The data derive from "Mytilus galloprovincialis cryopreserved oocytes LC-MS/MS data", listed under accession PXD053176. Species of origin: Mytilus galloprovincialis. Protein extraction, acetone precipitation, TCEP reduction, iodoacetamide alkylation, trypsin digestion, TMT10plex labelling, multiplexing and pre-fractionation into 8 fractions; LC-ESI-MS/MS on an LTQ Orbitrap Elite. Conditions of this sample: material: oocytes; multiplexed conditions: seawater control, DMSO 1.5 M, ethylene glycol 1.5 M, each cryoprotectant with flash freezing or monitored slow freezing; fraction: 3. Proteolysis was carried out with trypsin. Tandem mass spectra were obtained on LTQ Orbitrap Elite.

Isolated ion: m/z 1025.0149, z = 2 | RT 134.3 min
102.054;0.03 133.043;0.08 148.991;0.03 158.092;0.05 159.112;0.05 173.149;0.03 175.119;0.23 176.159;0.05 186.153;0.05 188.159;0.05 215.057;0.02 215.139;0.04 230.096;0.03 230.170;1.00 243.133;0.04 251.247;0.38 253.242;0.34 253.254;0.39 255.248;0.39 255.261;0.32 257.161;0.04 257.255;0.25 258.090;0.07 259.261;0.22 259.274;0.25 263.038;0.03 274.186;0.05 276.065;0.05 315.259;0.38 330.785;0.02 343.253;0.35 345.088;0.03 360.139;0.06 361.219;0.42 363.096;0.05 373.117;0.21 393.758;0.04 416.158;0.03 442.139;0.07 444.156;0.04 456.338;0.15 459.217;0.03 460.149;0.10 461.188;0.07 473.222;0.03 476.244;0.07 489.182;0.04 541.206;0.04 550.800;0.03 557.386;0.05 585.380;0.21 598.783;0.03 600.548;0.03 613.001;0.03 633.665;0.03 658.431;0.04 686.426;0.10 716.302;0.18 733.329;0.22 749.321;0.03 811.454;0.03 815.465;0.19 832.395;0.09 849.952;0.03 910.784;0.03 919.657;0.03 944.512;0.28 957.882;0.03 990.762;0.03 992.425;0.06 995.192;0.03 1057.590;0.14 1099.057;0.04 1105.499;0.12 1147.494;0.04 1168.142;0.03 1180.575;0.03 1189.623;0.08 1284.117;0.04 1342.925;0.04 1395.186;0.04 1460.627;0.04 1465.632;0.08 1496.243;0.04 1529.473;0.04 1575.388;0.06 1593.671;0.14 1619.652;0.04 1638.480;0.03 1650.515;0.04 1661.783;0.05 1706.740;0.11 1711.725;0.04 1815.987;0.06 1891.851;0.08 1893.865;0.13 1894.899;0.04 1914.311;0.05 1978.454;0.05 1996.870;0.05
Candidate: (+229.16)-ILETEELC(+57.02)VPC(+57.02)DSVR
Assignment confidence: 99%
Alternatives: none found
PTMs: a TMT 6/10/11-plex tag on the N-terminus, carbamidomethylation on C8 and carbamidomethylation on C11
Theoretical neutral mass: 2048.0121 Da
Precursor mass error: +1.5 ppm
Intensity explained: 51%
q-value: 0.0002
Precursor neutral mass: 2048.015 Da
Residues the ladder does not order: P10-C11
Peaks accounted for: 175.119 y1 | 274.186 y2 | 361.219 y3 | 476.244 y4 | 733.329 y6 | 832.395 y7 | 992.425 y8 | 1105.499 y9 | 1593.671 y13 | 1706.740 y14 | 343.253 b1 | 456.338 b2 | 585.380 b3 | 686.426 b4 | 815.465 b5 | 944.512 b6 | 1057.590 b7 | 158.092 y1-NH3 | 257.161 y2-NH3 | 459.217 y4-NH3 | 716.302 y6-NH3 | 315.259 a1 | 557.386 a3 | 658.431 a4 | 345.088 C(+57.02)DS-H2O internal | 360.139 ETE internal | 363.096 C(+57.02)DS internal | 373.117 PC(+57.02)D internal | 460.149 PC(+57.02)DS internal | 473.222 LETE internal | 489.182 ETEE internal | 102.054 immonium E | 133.043 immonium C(cam) | 230.170 cleaved tag